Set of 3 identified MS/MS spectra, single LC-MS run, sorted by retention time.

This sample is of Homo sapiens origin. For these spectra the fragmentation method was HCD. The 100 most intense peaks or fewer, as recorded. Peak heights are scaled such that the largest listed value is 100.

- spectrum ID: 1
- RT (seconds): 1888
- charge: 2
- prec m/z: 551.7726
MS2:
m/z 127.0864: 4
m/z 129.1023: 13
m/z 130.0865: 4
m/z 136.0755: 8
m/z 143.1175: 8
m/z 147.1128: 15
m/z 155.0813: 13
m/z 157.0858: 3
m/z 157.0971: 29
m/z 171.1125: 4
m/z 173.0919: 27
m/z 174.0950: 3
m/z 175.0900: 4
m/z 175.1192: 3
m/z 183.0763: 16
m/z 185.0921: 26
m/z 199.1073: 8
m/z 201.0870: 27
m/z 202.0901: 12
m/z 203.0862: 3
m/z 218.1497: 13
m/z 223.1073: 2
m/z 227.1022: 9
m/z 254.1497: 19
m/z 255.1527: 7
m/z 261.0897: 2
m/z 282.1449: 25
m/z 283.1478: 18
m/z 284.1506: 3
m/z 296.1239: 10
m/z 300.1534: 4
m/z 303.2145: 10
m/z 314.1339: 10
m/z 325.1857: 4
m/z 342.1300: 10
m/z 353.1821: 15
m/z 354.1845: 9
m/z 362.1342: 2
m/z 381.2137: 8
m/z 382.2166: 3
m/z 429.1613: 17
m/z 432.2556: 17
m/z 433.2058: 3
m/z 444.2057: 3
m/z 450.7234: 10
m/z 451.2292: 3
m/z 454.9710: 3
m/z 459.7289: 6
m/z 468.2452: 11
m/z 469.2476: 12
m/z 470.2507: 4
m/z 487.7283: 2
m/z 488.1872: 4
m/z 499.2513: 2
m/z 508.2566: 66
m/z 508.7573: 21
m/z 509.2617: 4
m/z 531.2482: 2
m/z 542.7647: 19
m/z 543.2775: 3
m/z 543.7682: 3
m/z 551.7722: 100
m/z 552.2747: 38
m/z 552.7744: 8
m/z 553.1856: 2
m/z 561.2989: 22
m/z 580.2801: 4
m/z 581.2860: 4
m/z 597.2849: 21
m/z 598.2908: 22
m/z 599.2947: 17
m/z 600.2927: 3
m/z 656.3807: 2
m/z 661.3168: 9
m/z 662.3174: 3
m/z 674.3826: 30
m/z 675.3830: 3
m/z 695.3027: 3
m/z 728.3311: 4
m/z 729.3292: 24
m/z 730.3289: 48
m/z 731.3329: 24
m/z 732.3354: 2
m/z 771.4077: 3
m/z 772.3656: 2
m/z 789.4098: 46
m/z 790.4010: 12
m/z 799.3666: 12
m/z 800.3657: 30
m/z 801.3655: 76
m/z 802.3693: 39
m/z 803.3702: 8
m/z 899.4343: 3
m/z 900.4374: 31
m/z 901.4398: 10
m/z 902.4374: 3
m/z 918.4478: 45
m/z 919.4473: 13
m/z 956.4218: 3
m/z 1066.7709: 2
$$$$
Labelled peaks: 147.1128 is y1, 303.2145 is y2, 432.2556 is y3, 561.2989 is y4, 674.3826 is y5, 789.4098 is y6, 918.4478 is y7, 459.7289 is y7^2, 508.2566 is y8^2, 185.0921 is b2, 314.1339 is b3, 429.1613 is b4, 129.1023 is y1-H2O, 130.0865 is y1-NH3, 900.4374 is y7-H2O, 450.7234 is y7-H2O^2, 499.2513 is y8-H2O^2, 296.1239 is b3-H2O, 157.0971 is a2, 542.7647 is precursor-H2O^2, 551.7722 is precursor^2, 199.1073 is internal PE-CO, 227.1022 is internal PE, 342.1300 is internal PED, 451.2292 is y7-H2O^2 M+1, 508.7573 is y8^2 M+1, 509.2617 is y8^2 M+2, 552.2747 is precursor^2 M+1, 552.7744 is precursor^2 M+2, 675.3830 is y5 M+1, 901.4398 is y7-H2O M+1, 902.4374 is y7-H2O M+2, 919.4473 is y7 M+1
Proposed sequence: SPEDLEERK
Assignment confidence: very high, 99%
Bond coverage: 8 of 8
Taxon: Homo sapiens

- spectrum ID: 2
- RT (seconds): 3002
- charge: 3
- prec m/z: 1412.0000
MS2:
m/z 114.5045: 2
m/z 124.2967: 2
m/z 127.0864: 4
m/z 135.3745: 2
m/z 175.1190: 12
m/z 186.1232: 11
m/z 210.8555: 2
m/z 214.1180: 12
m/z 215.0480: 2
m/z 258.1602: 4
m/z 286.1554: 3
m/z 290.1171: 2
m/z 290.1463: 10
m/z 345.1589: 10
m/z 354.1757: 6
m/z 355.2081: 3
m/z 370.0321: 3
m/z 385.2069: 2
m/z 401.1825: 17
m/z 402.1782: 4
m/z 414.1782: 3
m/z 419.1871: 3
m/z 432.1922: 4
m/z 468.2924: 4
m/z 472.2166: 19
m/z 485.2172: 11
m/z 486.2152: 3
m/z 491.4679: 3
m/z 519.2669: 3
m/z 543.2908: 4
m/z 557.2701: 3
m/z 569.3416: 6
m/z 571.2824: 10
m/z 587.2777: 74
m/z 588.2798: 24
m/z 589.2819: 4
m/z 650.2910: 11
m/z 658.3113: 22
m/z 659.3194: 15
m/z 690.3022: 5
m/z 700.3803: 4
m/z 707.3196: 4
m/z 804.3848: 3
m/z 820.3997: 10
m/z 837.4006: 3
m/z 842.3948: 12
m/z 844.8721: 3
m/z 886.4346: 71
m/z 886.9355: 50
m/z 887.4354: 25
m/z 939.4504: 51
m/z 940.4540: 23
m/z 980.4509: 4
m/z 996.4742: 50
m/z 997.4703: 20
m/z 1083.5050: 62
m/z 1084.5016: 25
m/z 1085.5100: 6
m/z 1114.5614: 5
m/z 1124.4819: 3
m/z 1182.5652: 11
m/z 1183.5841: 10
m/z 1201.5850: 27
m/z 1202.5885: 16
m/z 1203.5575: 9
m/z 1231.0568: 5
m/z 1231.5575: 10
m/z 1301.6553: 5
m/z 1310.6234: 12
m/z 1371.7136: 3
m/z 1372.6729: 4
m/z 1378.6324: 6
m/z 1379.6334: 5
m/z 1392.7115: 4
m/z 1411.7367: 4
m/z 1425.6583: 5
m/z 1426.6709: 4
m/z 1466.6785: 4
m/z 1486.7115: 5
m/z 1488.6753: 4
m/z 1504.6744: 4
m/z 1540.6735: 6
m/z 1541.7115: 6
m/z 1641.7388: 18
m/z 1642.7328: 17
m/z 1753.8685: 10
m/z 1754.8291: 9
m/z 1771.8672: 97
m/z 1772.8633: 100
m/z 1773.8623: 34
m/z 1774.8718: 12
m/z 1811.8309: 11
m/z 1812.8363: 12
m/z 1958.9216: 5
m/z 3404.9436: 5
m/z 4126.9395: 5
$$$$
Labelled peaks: 175.1190 is y1, 290.1463 is y2, 419.1871 is y3, 587.2777 is y5, 658.3113 is y6, 842.3948 is y8, 939.4504 is y9, 996.4742 is y10, 1083.5050 is y11, 1182.5652 is y12, 1310.6234 is y13, 1425.6583 is y14, 1540.6735 is y15, 1641.7388 is y16, 1754.8291 is y17, 1811.8309 is y18, 1958.9216 is y19, 1231.0568 is y24^2, 290.1171 is b3, 401.1825 is y3-H2O, 472.2166 is y4-H2O, 1203.5575 is b21-NH3^2, 1231.5575 is b22-H2O^2, 186.1232 is internal NV-CO, 214.1180 is internal NV, 345.1589 is internal NVM, 432.1922 is internal NVMS, 486.2152 is internal QDEI, 588.2798 is y5 M+1, 589.2819 is y5 M+2, 659.3194 is y6 M+1, 940.4540 is y9 M+1, 997.4703 is y10 M+1, 1084.5016 is y11 M+1, 1085.5100 is y11 M+2, 1426.6709 is y14 M+1, 1642.7328 is y16 M+1, 1812.8363 is y18 M+1
Proposed sequence: MSAFDPLK[Acetyl]NQDEINKNVMSAFGLTDDQVSGPPSAPAEDR
Assignment confidence: high, 85%
Other possibilities: MSAFDPLKNQDEINK[Acetyl]NVMSAFGLTDDQVSGPPSAPAEDR, very low, 10%; [Acetyl]-MSAFDPLKNQDEINKNVMSAFGLTDDQVSGPPSAPAEDR, very low, 5%
Positional isomers that this scan does not fully resolve.
Bond coverage: 19 of 38
Taxon: Homo sapiens

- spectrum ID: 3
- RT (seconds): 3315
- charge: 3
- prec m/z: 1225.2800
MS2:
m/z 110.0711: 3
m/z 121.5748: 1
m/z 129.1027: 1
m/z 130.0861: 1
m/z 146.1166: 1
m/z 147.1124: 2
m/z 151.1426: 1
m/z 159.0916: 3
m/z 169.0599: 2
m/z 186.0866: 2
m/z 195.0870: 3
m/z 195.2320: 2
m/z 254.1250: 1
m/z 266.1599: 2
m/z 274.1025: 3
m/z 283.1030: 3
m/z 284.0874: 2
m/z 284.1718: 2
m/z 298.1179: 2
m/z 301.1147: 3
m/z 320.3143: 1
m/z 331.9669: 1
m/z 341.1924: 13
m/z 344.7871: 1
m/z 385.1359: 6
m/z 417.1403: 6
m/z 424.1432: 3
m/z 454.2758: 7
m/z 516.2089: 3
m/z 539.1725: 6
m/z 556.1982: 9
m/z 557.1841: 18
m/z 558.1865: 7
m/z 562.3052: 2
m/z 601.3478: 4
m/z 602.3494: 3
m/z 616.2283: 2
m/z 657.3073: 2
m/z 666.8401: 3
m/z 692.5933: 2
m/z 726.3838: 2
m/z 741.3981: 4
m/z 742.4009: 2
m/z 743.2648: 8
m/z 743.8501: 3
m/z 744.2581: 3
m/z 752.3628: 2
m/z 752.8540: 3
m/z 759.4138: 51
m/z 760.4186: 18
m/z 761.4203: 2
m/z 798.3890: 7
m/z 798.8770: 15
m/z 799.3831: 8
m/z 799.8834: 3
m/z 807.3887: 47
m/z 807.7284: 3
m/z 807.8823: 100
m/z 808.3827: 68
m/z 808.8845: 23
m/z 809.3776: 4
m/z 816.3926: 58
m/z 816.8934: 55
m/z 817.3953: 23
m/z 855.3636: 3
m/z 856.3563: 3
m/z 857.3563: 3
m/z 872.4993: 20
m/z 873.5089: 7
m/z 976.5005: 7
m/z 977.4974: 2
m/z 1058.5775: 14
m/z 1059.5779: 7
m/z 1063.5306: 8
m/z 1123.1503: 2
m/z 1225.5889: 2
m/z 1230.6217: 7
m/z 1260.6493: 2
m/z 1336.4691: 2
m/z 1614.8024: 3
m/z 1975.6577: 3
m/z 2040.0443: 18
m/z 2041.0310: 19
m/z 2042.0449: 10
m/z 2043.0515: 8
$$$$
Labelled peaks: 147.1124 is y1, 284.1718 is y2, 341.1924 is y3, 454.2758 is y4, 601.3478 is y5, 759.4138 is y7, 872.4993 is y8, 1058.5775 is y9, 1230.6217 is y11, 752.3628 is y14^2, 816.3926 is y15^2, 129.1027 is y1-H2O, 130.0861 is y1-NH3, 266.1599 is y2-H2O, 741.3981 is y7-H2O, 743.8501 is y14-NH3^2, 807.3887 is y15-H2O^2, 807.8823 is y15-NH3^2, 186.0866 is internal QG, 195.0870 is internal GH, 274.1025 is internal GDT, 301.1147 is internal QGD, 110.0711 is immonium H, 159.0916 is immonium W, 602.3494 is y5 M+1, 742.4009 is y7-H2O M+1, 760.4186 is y7 M+1, 761.4203 is y7 M+2, 808.3827 is y15-NH3^2 M+1, 808.8845 is y15-NH3^2 M+2, 816.8934 is y15^2 M+1, 817.3953 is y15^2 M+2, 873.5089 is y8 M+1, 1059.5779 is y9 M+1
Proposed sequence: [Acetyl]-YGYFLISAC[Carbamidomethyl]KDGKPMLRQGDTGDWIGTFLGHK
Assignment confidence: high, 90%
Bond coverage: 11 of 31
Taxon: Homo sapiens